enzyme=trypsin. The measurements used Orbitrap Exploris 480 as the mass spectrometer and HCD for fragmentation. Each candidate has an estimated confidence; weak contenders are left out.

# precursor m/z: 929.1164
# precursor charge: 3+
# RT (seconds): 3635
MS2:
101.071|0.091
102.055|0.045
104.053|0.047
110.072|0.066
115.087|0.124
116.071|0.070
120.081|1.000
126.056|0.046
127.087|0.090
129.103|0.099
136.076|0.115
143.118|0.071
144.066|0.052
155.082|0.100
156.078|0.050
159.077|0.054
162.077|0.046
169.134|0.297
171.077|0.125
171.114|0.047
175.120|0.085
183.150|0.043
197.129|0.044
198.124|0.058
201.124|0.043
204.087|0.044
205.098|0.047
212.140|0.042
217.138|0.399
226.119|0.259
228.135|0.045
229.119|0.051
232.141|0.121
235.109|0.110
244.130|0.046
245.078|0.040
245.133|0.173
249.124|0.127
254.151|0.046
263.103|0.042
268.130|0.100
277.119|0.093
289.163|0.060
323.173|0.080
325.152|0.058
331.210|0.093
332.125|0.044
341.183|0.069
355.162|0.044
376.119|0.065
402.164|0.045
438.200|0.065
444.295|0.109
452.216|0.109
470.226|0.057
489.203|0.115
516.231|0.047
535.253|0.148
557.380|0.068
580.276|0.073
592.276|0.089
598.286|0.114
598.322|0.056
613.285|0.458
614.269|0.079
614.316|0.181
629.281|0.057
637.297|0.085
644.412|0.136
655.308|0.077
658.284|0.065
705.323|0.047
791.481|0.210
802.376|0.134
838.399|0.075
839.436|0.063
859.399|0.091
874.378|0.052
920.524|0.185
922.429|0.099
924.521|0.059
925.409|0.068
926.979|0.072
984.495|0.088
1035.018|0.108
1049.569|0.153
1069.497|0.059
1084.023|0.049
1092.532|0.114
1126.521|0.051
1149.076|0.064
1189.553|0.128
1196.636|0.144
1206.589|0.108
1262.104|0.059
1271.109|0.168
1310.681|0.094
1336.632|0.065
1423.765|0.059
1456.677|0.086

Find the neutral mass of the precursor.
Computed: 2784.327 Da. Method: (m/z − 1.00728) × 3.

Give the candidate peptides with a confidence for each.
  IMEDLDTN[Deamidated]GDKELNFEEFSILVGR - very strong, 98%

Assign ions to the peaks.
175.120: y1; 232.141: y2; 331.210: y3; 444.295: y4; 557.380: y5; 644.412: y6; 791.481: y7; 920.524: y8; 1049.569: y9; 1196.636: y10; 1310.681: y11; 1423.765: y12; 926.979: y16 2+; 984.495: y17 2+; 1035.018: y18 2+; 1092.532: y19 2+; 1149.076: y20 2+; 1206.589: y21 2+; 1271.109: y22 2+; 1336.632: y23 2+; 245.133: b2; 489.203: b4; 1084.023: y19-NH3 2+; 1262.104: y22-H2O 2+; 217.138: a2; 201.124: internal SI; 228.135: internal LN; 229.119: internal DL; 235.109: internal FS; 244.130: internal DK; 245.078: internal ED; 249.124: internal FE-CO; 277.119: internal FE; 376.119: internal MED; 102.055: immonium E; 104.053: immonium M; 120.081: immonium F

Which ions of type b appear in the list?
b2 and b4.

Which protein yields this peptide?
Protein S100 (S100A9, A0A8C9D4T6, Panthera leo), residues 62 to 85; the same sequence is also encoded elsewhere (other genes: 1).

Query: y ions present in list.
y1, y2, y3, y4, y5, y6, y7, y8, y9, y10, y11, y12, y16, y17, y18, y19, y20, y21, y22 and y23.

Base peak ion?
Ion immonium F is the peak at m/z 120.081: the immonium ion of phenylalanine.